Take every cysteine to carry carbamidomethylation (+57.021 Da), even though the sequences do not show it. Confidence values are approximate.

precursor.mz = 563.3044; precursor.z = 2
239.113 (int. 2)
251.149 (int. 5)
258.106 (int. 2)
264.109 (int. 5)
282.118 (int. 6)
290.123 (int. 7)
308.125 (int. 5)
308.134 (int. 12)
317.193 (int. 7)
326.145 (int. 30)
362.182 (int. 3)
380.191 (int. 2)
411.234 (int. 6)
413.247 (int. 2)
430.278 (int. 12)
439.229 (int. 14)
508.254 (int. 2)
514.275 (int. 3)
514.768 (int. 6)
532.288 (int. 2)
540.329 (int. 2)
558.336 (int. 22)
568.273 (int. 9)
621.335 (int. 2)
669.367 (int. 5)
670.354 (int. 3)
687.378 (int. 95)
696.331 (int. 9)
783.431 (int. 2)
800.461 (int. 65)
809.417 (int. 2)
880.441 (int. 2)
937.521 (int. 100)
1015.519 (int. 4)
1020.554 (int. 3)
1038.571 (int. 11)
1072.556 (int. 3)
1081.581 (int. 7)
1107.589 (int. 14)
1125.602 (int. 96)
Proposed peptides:
  STHIEQIAAR: 99%
Modified residues: none
Calculated mass: 1124.5938 Da
Mass error: +0.4 ppm
Share of listed intensity explained: 88%
Bond coverage: 7 of 9
Order not shown by the fragments: A8-R10
Assigned peaks: 937.521: y8+ | 1125.602: p+ | 687.378: y6+ | 800.461: y7+ | 326.145: b3+ | 558.336: y5+ | 439.229: b4+ | 308.134: b3-H2O+ | 430.278: y4+ | 1038.571: y9+ | 568.273: b5+ | 696.331: b6+ | 317.193: y3+ | 411.234: a4+ | 669.367: y6-H2O+ | 251.149: internal-HI | 670.354: y6-NH3+ | 1020.554: y9-H2O+ | 362.182: internal-HIE-H2O | 380.191: internal-HIE | 783.431: y7-NH3+ | 239.113: internal-TH | 809.417: b7+ | 258.106: internal-EQ | 508.254: internal-HIEQ | 413.247: y4-NH3+

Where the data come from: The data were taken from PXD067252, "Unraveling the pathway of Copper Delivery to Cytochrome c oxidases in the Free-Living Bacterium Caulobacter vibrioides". Sampled organism(s): Caulobacter vibrioides NA1000. The protease here was trypsin. Acquired on timsTOF Pro.